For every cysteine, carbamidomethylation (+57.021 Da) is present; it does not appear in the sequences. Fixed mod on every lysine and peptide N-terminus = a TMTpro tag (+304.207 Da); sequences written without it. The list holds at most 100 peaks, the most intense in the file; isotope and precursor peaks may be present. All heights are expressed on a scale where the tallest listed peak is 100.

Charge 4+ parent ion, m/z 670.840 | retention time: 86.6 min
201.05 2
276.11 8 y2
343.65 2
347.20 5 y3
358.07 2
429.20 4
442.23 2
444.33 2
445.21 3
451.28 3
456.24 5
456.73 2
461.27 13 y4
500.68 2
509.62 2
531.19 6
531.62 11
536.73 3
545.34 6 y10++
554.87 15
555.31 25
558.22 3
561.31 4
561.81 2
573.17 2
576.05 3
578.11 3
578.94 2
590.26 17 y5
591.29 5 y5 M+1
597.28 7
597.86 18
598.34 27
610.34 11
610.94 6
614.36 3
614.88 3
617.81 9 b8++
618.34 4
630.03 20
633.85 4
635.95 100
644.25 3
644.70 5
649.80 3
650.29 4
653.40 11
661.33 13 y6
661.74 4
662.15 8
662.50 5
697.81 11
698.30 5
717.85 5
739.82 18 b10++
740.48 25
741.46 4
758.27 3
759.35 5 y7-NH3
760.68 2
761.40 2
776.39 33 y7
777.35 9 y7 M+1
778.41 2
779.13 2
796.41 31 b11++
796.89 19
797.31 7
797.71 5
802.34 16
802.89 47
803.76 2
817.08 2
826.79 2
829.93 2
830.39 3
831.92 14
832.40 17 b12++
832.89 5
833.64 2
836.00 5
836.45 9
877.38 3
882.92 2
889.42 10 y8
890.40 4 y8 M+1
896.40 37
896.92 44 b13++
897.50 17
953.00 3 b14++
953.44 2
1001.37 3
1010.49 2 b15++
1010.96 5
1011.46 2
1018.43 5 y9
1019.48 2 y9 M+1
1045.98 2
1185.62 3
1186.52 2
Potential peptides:
- HEDPQPLLDEIAELDAENATR, probability 99%
Mods: only the fixed ones
Elemental formula: C108[13C]7H183N29[15N]2O42
Theoretical neutral mass: 2679.3312 Da
Intensity explained: 29%
Cleavages seen: 11 of 20
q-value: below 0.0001
Source protein: Inosine-5'-monophosphate dehydrogenase (KY5_4859, A0A291QED8)
Neutral mass: 2679.331 Da
Order taken from the database: H1-L8, D9-E10, T20-R21

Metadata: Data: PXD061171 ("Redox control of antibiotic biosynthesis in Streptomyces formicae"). Source species: Streptomyces formicae. Protease: trypsin. Instrument: Orbitrap Eclipse, CID. MS2 resolution: low (0.5 m/z tolerance).